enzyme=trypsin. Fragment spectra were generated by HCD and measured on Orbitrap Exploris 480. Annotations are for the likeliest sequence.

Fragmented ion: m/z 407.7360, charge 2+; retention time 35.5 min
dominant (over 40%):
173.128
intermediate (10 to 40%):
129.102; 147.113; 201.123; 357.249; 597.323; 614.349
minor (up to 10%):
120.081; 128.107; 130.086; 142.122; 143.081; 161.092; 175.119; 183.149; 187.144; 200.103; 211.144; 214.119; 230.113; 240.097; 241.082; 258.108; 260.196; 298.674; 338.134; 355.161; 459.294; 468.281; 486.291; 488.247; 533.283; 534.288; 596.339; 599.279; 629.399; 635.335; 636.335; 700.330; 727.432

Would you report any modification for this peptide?
No reportable modification.

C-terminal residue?
K = lysine.

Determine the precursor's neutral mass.
Evaluating 2 × (m/z − 1.00728) gives 813.457 Da.

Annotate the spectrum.
m/z 147.113: y1 +K
m/z 260.196: y2 +I
m/z 357.249: y3 +P
m/z 486.291: y4 +E
m/z 614.349: y5 +Q
m/z 727.432: y6 +L
m/z 201.123: b2 +SL
m/z 129.102: y1-H2O
m/z 130.086: y1-NH3
m/z 468.281: y4-H2O
m/z 596.339: y5-H2O
m/z 597.323: y5-NH3
m/z 298.674: y5-H2O++
m/z 173.128: a2
m/z 183.149: internal PI-CO
m/z 211.144: internal PI
m/z 230.113: internal QE-CO
m/z 240.097: internal QE-H2O
m/z 258.108: internal QE
m/z 355.161: internal QEP

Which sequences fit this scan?
SLQEPIK
ID confidence: 0.99

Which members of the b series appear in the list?
b2.

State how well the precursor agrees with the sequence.
Using the theoretical m/z of 407.7371, one obtains an error of -2.7 ppm.

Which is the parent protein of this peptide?
RRM domain-containing protein (AXG93_17s1010, A0A176VI22), residues 352 to 358; the same sequence is also encoded elsewhere (other genes: 1).